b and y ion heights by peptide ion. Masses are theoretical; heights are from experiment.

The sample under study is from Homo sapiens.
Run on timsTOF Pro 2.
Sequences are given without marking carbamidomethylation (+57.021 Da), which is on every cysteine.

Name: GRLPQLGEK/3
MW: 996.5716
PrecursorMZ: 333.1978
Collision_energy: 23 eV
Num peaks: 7
214.130 40 b2
276.155 32 y2
327.214 61 b3
333.177 93 y3
424.267 39 b4
446.261 100 y4
552.325 72 b5

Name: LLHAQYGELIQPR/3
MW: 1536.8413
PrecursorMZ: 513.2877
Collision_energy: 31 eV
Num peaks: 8
400.230 100 y3
626.398 56 y5
726.393 89 b6
755.441 81 y6
783.415 50 b7
812.462 62 y7
912.457 61 b8
1025.542 65 b9

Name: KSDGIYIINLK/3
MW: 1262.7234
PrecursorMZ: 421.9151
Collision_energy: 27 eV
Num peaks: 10
147.113 5 y1
260.197 62 y2
374.240 51 y3
388.183 51 b4
487.324 100 y4
501.267 62 b5
600.408 75 y5
664.330 52 b6
763.471 48 y6
777.414 23 b7